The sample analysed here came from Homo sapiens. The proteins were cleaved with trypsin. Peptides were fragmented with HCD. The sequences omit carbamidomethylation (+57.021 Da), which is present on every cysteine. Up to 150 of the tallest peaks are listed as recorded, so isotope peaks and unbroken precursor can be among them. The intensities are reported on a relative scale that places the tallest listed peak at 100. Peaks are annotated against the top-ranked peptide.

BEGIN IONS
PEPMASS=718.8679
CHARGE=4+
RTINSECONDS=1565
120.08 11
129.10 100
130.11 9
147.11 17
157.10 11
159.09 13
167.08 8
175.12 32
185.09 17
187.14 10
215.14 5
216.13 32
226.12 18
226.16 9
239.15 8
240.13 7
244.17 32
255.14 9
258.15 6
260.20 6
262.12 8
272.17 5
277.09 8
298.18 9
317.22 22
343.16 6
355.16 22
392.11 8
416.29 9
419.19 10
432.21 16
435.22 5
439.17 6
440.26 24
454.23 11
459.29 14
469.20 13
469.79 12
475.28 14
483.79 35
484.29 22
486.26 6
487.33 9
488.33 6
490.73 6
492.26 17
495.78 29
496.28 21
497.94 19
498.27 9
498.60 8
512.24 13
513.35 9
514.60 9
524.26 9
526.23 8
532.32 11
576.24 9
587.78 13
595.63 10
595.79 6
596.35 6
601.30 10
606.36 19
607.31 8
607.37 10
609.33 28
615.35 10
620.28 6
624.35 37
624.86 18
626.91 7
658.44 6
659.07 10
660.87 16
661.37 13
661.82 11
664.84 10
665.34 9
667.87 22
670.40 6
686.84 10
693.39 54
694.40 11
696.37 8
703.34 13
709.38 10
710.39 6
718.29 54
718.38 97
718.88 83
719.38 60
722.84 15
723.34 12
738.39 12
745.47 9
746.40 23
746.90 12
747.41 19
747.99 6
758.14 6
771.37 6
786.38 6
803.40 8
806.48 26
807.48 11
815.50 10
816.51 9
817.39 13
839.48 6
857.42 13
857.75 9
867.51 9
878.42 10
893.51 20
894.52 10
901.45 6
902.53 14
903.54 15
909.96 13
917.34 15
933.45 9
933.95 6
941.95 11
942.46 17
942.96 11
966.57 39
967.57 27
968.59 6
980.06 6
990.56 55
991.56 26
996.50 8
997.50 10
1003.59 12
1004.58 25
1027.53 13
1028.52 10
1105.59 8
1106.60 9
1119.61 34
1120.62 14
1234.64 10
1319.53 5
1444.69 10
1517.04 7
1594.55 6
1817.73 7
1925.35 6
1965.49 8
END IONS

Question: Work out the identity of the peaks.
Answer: 147.11 [y1 +K] | 244.17 [y2 +P] | 459.29 [y4 +SK] | 606.36 [y5 +F] | 693.39 [y6 +S] | 806.48 [y7 +I] | 893.51 [y8 +S] | 990.56 [y9 +P] | 495.78 [y9^2+] | 1105.59 [y10 +D] | 1234.64 [y11 +E] | 686.84 [y24^4+] | 129.10 [b2^2+ +KK] | 513.35 [b4 +QK] | 867.51 [b7 +PQE] | 966.57 [b8 +V] | 483.79 [b8^2+] | 532.32 [b9^2+ +P] | 596.35 [b10^2+ +Q] | 660.87 [b11^2+ +E] | 746.40 [b13^2+ +NG] | 497.94 [b13^3+] | 941.95 [b16^2+ +M(+15.99)ED] | 226.16 [y2-H2O] | 475.28 [b8-NH3^2+] | 709.38 [b12-NH3^2+] | 298.18 [int. PSI] | 355.16 [int. PQE] | 392.11 [int. M(+15.99)ED] | 435.22 [int. SISF] | 454.23 [int. PQEV] | 469.20 [int. PQEN] | 526.23 [int. PQENG] | 120.08 [Imm-F] | 484.29 [b8^2+ M+1] | 496.28 [y9^2+ M+1] | 498.27 [b13^3+ M+1] | 498.60 [b13^3+ M+2] | 607.37 [y5 M+1] | 661.37 [b11^2+ M+1] | 694.40 [y6 M+1] | 746.90 [b13^2+ M+1] | 747.41 [b13^2+ M+2] | 807.48 [y7 M+1] | 894.52 [y8 M+1] | 942.46 [b16^2+ M+1] | 942.96 [b16^2+ M+2] | 967.57 [b8 M+1] | 991.56 [y9 M+1] | 1106.60 [y10 M+1]

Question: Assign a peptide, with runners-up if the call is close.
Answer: KKQKPQEVPQENGM(+15.99)EDPSISFSKPK (prob. 0.99)